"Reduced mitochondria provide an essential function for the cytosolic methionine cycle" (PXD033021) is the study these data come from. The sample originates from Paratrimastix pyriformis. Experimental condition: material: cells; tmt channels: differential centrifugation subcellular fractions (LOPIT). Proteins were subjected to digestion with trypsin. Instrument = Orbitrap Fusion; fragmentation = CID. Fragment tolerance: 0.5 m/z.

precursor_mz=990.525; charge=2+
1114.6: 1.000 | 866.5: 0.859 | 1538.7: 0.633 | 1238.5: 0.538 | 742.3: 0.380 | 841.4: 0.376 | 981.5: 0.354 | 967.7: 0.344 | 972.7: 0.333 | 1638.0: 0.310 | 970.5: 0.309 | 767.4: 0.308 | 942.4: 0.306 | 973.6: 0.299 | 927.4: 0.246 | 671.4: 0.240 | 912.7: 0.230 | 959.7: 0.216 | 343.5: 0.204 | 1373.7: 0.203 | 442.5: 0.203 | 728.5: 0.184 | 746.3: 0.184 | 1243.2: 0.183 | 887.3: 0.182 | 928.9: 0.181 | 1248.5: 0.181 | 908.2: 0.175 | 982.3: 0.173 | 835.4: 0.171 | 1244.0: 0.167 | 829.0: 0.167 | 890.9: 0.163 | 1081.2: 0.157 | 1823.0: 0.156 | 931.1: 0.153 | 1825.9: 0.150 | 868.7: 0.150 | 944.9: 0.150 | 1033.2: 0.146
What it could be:
* (+229.16)-IVGAGDVASDVC(+57.02)LTAFR | 0.99
Mods: a TMT 6/10/11-plex tag on the N-terminus and carbamidomethylation on C12; Formula: C83[13C]4H143N22[15N]O27S; Intensity explained: 47%; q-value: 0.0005; Protein match: dihydropyrimidine dehydrogenase (NADP(+)) (PAPYR_2780, A0ABQ8UP25); Species: Paratrimastix pyriformis; Measured neutral mass: 1979.035 Da
Marked peaks: {"b1": 343.5, "b2": 442.5, "b6": 742.3, "y6": 767.4, "b7": 841.4, "y7": 866.5, "b8": 912.7, "b10": 1114.6, "y11": 1238.5, "b12": 1373.7, "y15": 1538.7, "y16": 1638.0}